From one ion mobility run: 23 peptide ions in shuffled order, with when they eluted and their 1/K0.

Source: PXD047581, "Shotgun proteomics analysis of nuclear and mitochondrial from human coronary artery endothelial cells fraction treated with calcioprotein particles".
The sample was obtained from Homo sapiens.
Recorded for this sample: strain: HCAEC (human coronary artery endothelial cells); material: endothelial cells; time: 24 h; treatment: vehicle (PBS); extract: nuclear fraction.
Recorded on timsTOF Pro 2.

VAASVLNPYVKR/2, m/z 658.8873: 19.4 min, 1/K0 1.026
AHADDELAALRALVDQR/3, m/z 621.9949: 39.3 min, 1/K0 0.931
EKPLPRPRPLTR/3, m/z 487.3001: 9.2 min, 1/K0 0.770
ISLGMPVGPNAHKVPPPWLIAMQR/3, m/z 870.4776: 43.8 min, 1/K0 0.989
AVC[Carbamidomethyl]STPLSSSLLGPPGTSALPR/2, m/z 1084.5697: 41.9 min, 1/K0 1.208
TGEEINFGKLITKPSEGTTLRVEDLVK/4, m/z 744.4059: 41.0 min, 1/K0 1.013
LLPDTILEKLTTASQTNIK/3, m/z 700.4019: 46.1 min, 1/K0 0.966
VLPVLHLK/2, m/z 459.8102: 25.1 min, 1/K0 0.836
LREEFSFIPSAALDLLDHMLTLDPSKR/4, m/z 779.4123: 53.7 min, 1/K0 1.034
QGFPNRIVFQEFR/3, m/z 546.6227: 34.1 min, 1/K0 0.823
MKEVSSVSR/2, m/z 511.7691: 7.8 min, 1/K0 0.859
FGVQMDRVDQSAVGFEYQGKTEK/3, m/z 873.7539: 29.4 min, 1/K0 1.075
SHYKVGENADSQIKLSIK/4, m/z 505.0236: 17.0 min, 1/K0 0.830
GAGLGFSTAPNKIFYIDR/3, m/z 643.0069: 39.4 min, 1/K0 0.848
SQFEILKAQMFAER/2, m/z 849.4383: 36.3 min, 1/K0 1.117
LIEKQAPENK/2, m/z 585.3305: 7.8 min, 1/K0 0.912
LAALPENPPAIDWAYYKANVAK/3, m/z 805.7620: 41.9 min, 1/K0 0.947
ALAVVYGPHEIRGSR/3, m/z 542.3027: 16.8 min, 1/K0 0.849
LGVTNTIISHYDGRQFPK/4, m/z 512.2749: 28.0 min, 1/K0 0.819
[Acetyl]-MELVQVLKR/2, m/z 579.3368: 44.4 min, 1/K0 0.905
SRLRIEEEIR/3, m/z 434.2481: 13.3 min, 1/K0 0.773
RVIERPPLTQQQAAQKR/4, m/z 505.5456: 9.5 min, 1/K0 0.843
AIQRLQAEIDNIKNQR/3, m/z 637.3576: 21.3 min, 1/K0 0.898